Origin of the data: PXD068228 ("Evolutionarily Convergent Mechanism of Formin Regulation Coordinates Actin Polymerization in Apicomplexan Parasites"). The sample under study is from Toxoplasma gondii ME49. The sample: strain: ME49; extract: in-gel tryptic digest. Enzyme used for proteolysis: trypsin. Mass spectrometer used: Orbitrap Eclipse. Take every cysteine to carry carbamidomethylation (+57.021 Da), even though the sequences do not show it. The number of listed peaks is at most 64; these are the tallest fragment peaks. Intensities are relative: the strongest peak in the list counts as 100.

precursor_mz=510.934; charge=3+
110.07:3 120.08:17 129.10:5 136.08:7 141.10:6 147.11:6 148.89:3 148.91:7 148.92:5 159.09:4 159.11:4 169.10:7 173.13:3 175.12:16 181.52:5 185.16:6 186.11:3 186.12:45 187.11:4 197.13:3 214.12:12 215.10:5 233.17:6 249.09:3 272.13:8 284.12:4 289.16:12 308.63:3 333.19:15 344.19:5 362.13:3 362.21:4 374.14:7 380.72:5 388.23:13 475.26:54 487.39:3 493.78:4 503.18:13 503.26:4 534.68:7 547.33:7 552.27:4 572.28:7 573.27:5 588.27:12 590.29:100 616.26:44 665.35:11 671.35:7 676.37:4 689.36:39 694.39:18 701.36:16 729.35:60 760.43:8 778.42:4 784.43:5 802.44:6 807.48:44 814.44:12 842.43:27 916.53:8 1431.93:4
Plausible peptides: {"LPEM[Oxidation]ELLVDSVNR": "firm"}
Elemental formula: C65H111N17O23S; Bond coverage: 8 of 12; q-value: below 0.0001; Protein match: SAG-related sequence SRS44 (SRS44, S8EZL1); Protein positions: 843-855; Measured neutral mass: 1529.780 Da; Residues whose order the peaks leave open: L1-E5
Peak identities: 175.12: y1 | 289.16: y2 | 388.23: y3 | 475.26: y4 | 590.29: y5 | 689.36: y6 | 802.44: y7 | 616.26: b5 | 729.35: b6 | 842.43: b7 | 272.13: y2-NH3 | 186.11: y3-NH3++ | 572.28: y5-H2O | 573.27: y5-NH3 | 671.35: y6-H2O | 784.43: y7-H2O | 665.35: b6-CH4SO | 588.27: a5 | 701.36: a6 | 814.44: a7 | 159.11: internal SV-CO | 169.10: internal SV-H2O | 186.12: internal VN-CO | 187.11: internal SV | 214.12: internal VN | 215.10: internal VD | 374.14: internal PEM[Oxidation] | 503.18: internal PEM[Oxidation]E | 503.26: internal M[Oxidation]ELL